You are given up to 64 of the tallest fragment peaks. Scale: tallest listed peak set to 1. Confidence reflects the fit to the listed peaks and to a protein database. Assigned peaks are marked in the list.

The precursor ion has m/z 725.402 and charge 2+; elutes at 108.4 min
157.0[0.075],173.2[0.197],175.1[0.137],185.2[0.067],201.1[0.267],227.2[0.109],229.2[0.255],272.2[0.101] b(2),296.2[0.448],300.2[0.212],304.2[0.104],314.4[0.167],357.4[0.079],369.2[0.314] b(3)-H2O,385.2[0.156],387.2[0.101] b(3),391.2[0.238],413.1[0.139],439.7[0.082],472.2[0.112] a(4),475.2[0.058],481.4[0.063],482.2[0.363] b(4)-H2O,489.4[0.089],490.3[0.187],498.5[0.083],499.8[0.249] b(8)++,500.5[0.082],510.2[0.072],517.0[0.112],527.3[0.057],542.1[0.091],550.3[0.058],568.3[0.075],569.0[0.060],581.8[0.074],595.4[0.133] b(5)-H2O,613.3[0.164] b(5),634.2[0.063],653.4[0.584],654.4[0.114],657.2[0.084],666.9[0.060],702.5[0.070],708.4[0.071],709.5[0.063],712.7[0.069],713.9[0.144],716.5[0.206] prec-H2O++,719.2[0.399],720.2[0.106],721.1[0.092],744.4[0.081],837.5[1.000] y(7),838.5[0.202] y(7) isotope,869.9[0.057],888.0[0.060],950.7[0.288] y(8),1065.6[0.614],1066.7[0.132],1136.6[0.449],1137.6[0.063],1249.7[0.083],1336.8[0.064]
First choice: (+43.01)-VEDILKKEGFTK
Confidence: 75%
Precursor neutral mass: 1448.789 Da

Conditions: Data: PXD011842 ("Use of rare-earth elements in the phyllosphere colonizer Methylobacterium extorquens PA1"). The sample material stems from Methylorubrum extorquens PA1. Proteins were cut into peptides with trypsin. Precursors were fragmented using HCD; instrument: Orbitrap Fusion. Fragment tolerance: 0.5 m/z.